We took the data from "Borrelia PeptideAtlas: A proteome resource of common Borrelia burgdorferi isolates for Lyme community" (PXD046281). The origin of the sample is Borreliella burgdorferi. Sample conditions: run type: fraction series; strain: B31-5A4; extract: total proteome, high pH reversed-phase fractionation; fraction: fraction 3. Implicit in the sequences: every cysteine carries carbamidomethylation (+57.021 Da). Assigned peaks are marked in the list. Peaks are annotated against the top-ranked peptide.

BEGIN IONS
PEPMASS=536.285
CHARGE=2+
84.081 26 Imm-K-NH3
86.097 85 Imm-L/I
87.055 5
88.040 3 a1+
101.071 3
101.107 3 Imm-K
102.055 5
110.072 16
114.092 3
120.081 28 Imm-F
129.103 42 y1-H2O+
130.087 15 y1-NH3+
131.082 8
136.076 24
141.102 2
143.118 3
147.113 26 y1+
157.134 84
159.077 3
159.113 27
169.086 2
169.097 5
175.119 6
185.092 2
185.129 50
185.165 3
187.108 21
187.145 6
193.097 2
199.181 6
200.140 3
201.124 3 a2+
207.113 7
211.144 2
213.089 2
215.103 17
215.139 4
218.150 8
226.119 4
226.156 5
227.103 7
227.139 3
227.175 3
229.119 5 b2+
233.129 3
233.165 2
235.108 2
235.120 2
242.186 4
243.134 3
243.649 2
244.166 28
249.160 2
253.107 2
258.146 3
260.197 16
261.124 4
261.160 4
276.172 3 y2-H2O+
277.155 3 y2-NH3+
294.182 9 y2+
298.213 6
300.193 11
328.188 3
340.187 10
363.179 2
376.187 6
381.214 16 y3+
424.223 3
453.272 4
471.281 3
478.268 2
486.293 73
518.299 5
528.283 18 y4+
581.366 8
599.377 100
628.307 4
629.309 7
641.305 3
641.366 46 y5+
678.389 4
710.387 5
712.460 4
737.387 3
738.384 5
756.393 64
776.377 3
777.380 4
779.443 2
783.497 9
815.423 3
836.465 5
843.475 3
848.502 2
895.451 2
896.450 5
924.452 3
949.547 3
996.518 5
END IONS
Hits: {"N(+0.98)IW(+15.99)LFSFK": "leaning", "NIW(+15.99)LFSFK picked at isotope +1": "doubtful"}
Deamidation and a 13C precursor both add about 1 Da.